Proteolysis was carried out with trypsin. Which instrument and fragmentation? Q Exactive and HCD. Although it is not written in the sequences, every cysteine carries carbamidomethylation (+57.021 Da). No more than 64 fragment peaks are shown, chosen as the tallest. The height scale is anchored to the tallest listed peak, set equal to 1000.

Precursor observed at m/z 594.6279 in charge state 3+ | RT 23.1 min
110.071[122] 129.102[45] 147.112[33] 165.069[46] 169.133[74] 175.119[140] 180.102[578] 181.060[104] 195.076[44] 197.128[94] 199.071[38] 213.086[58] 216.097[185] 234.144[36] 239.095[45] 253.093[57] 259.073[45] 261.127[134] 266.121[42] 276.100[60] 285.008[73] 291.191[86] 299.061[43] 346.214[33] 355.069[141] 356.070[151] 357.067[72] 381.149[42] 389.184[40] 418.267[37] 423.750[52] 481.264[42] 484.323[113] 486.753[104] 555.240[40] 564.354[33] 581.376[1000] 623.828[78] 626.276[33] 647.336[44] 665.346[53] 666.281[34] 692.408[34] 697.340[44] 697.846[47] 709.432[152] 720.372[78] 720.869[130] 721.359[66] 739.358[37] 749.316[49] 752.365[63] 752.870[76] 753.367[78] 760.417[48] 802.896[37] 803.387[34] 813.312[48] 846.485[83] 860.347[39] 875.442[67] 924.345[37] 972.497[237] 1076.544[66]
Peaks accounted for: {"175.12": "y1", "484.32": "y4", "581.38": "y5", "291.19": "y5++", "709.43": "y6", "846.49": "y7", "423.75": "y7++", "481.26": "y8++", "1076.54": "y9", "623.83": "y11++", "697.34": "y12++", "261.13": "b2", "389.18": "b3", "564.35": "y5-NH3", "692.41": "y6-NH3", "665.35": "y12-CH4SO++", "752.37": "y13-H2O++", "752.87": "y13-NH3++", "197.13": "b2-CH4SO", "253.09": "DH internal", "276.10": "M(ox)Q internal", "381.15": "DHQ internal", "110.07": "H immonium", "697.85": "y12++ M+1", "753.37": "y13-NH3++ M+1"}
Putative IDs:
#1 IM(ox)QM(ox)AVDDHQPPLVR 99%
PTMs: oxidation on M2 and oxidation on M4; Calculated mass: 1780.8600 Da; Precursor error: +1.0 ppm; Intensity explained: 47%; Bond coverage: 10 of 14; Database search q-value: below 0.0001; Measured neutral mass: 1780.862 Da